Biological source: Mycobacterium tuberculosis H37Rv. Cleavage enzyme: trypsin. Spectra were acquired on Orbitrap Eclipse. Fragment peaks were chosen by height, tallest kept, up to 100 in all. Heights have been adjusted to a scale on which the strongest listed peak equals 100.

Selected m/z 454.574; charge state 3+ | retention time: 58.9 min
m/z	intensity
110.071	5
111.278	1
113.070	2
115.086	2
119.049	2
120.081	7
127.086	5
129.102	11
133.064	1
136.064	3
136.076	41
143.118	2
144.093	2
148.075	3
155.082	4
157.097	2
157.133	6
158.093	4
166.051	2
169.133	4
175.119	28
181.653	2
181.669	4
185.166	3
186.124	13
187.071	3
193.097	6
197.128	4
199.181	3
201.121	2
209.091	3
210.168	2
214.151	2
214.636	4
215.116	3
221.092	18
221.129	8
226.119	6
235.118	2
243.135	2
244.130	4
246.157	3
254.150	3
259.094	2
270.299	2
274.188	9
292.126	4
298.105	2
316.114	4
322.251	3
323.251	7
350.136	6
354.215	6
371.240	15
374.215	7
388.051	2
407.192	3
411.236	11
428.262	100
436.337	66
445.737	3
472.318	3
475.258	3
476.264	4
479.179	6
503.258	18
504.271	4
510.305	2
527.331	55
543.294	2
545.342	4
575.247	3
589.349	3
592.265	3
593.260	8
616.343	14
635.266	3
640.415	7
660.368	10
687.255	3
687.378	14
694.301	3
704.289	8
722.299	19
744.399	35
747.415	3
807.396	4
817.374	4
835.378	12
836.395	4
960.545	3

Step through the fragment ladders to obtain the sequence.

A neutral mass of 1360.700 Da follows from the precursor at m/z 454.574 with charge 3+.

y series | from C-terminus | start H2O + H+ (19.018):
y1 175.119: +156.101 = R
y2 274.188: +99.069 = V
y3 371.240: +97.052 = P
y4 428.262: +57.022 = G
y5 527.331: +99.069 = V
y6 640.415: +113.084 = L/I
Gap from the last y ion to MH+: 721.29 = a gap, not read here

From the N-terminus, the b series, with one proton (1.007) as its origin:
b2 244.130: +243.123 = possibly D + K, or R + S
b3 407.192: +163.062 = Y
b? 593.260: +186.068 = possibly W, or A + D, or E + G
b? 722.299: +129.039 = E
b? 835.378: +113.079 = L/I

Putting the steps together: {243.123}Y{186.068}ELVGPVR. This is not a full sequence. L stands for leucine or isoleucine, which have the same mass.

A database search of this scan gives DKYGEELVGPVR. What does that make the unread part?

243.123: DK, 243.122 by calculation
186.068: GE, 186.064 by calculation
The peptide's calculated mass is 1360.699 Da.

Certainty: 99%
Fragment matches:
y1: 175.12
y2: 274.19
y3: 371.24
y3(2+): 186.12
y4: 428.26
y4(2+): 214.64
y5: 527.33
y6: 640.42
b2: 244.13
b3: 407.19
b5: 593.26
b6: 722.30
b7: 835.38
y1-NH3: 158.09
y3-NH3: 354.22
y4-NH3: 411.24
y5-NH3: 510.31
b2-H2O: 226.12
b5-H2O: 575.25
b6-H2O: 704.29
b7-H2O: 817.37
a6: 694.30
GP-CO internal: 127.09
VG-CO internal: 129.10
GP internal: 155.08
VG internal: 157.10
PV-CO internal: 169.13
GE internal: 187.07
YG-CO internal: 193.10
PV internal: 197.13
YG internal: 221.09
EL internal: 243.14
VGP internal: 254.15
EE internal: 259.09
GEE-H2O internal: 298.11
GEE internal: 316.11
YGE internal: 350.14
YGEE internal: 479.18
Y immonium: 136.08